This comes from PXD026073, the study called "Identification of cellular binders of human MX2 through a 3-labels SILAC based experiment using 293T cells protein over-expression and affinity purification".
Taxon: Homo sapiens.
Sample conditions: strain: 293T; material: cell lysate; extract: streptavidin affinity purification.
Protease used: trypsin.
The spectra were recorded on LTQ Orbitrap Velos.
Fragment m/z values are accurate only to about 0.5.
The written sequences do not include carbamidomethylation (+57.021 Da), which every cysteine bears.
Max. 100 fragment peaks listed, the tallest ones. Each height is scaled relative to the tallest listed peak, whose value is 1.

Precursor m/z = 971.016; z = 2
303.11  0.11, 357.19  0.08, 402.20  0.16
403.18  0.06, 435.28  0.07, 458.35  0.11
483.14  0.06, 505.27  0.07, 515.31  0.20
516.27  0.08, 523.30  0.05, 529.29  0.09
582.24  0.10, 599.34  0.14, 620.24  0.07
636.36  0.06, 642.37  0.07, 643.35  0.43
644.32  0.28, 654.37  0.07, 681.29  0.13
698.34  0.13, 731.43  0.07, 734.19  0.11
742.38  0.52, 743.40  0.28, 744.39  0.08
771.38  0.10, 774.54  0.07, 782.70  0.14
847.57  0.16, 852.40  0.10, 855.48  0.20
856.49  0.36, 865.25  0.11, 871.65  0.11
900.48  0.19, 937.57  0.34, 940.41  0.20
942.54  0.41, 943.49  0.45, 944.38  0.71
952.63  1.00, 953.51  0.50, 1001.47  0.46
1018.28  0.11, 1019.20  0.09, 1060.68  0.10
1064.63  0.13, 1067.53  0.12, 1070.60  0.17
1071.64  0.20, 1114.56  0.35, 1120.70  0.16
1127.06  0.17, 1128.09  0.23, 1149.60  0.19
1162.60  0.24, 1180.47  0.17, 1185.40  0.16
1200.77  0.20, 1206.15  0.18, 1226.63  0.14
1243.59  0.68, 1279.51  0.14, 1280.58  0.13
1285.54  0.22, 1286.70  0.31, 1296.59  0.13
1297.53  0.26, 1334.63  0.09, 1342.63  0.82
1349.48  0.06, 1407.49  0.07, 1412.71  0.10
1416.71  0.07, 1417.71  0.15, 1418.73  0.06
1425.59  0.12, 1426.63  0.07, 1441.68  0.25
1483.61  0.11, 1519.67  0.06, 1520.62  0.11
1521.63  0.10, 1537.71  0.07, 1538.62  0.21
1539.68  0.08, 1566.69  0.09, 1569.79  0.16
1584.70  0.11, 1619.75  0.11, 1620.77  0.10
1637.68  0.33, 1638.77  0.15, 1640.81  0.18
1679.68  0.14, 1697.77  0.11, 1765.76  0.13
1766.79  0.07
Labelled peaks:
357.19  y3
458.35  y4
483.14  b4-NH3
529.29  y5
582.24  b5-NH3
599.34  b5
642.37  y6
681.29  b6-NH3
698.34  b6
771.38  y7
900.48  y8
940.41  b8
1001.47  y9
1114.56  y10
1243.59  y11
1342.63  y12
1412.71  b12
1441.68  y13
1483.61  b13
1566.69  b14-H2O
1569.79  y14
1584.70  b14
1640.81  y15
1697.77  b15
Best candidate: WNAQVVEITEELATLPK
Estimated confidence: almost certain
Mods: none
Monoisotopic mass: 1940.0255 Da
Explained intensity: 26%
Bond coverage: 14 of 16
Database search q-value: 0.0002
Protein's organism: Homo sapiens
Observed mass: 1940.017 Da
Residues the ladder does not order: W1-N2, P16-K17